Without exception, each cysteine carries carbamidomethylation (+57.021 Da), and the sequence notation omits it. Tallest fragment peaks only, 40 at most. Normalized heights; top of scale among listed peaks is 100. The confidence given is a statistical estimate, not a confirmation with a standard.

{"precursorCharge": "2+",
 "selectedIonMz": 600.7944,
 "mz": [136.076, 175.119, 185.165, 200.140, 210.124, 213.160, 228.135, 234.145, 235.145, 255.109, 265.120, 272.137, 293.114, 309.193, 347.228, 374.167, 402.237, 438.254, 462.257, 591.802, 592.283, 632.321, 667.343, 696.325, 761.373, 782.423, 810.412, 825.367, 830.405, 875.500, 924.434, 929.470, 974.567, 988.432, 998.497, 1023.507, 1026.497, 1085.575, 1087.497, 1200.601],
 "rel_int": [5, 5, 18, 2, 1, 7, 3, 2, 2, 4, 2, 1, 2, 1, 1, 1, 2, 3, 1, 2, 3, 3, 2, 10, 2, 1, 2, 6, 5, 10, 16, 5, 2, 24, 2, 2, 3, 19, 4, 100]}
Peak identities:
m/z 136.076: Y immonium
m/z 185.165: a2
m/z 213.160: b2
m/z 234.145: y2
m/z 347.228: y3
m/z 462.257: y4
m/z 592.283: p-NH3++
m/z 696.325: y6
m/z 761.373: y7-CH4SO
m/z 825.367: y7
m/z 924.434: y8-CH4SO
m/z 988.432: y8
m/z 1023.507: y9-CH4SO
m/z 1087.497: y9
ID: IVYESM[Oxidation]DLSK (very high)
Formula: C52H85N11O19S | Calculated monoisotopic mass: 1199.5744 Da | Explained intensity: 35% | Backbone bonds with an ion: 7 of 9 | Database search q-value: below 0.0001 | Organism: Trichoplusia ni

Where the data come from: Species listed for the study: Spodoptera frugiperda and Trichoplusia ni. Enzyme: trypsin. Note that fragments of known charge are reported as if singly charged.